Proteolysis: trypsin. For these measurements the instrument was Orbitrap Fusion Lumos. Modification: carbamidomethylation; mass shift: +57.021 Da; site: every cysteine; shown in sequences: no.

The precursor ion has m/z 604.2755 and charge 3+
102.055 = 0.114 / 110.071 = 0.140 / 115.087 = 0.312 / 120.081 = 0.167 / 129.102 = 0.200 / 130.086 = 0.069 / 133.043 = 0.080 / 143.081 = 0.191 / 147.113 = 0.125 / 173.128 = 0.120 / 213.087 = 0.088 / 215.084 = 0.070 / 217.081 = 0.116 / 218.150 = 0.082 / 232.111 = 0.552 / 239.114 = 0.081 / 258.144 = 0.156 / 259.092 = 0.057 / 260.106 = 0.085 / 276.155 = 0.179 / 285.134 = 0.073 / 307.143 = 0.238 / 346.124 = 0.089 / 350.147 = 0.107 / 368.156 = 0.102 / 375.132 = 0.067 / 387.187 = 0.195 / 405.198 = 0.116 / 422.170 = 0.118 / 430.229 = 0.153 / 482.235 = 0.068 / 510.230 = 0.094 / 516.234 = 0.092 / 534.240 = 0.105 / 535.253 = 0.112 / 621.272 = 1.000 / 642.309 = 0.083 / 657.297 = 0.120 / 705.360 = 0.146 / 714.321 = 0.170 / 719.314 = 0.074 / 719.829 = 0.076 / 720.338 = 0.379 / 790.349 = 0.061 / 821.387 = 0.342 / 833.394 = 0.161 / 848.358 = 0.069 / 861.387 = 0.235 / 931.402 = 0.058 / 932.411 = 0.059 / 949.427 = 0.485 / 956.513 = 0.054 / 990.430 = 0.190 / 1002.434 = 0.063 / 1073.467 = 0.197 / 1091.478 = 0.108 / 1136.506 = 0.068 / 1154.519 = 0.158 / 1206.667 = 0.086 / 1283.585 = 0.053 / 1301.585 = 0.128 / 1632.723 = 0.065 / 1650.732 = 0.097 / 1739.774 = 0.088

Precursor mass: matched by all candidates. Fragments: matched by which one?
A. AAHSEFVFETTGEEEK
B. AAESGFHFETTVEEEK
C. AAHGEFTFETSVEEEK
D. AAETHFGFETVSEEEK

Candidate D, AAETHFGFETVSEEEK. Per candidate, the matched b and y ions number 6 for A, 6 for B, 13 for C and 18 for D.

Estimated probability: 99%
Matched peaks: [(102.055, "imm E"), (110.071, "imm H"), (115.087, "a_2"), (120.081, "imm F"), (129.102, "y_1-H2O"), (130.086, "y_1-NH3"), (143.081, "b_2"), (147.113, "y_1"), (217.081, "int SE"), (239.114, "int TH"), (258.144, "y_2-H2O"), (259.092, "int EE"), (276.155, "y_2"), (285.134, "int HF"), (346.124, "int SEE"), (350.147, "int ETH-H2O"), (368.156, "int ETH"), (387.187, "y_3-H2O"), (405.198, "y_3"), (482.235, "a_5"), (510.230, "b_5"), (516.234, "y_4-H2O"), (534.240, "y_4"), (621.272, "y_5"), (657.297, "b_6"), (714.321, "b_7"), (719.829, "y_12^2"), (720.338, "y_6"), (821.387, "y_7"), (833.394, "a_8"), (861.387, "b_8"), (932.411, "y_8-H2O"), (990.430, "b_9"), (1073.467, "b_10-H2O"), (1091.478, "b_10"), (1136.506, "y_10-H2O"), (1154.519, "y_10"), (1283.585, "y_11-H2O"), (1301.585, "y_11"), (1650.732, "y_14-H2O"), (1739.774, "y_15")]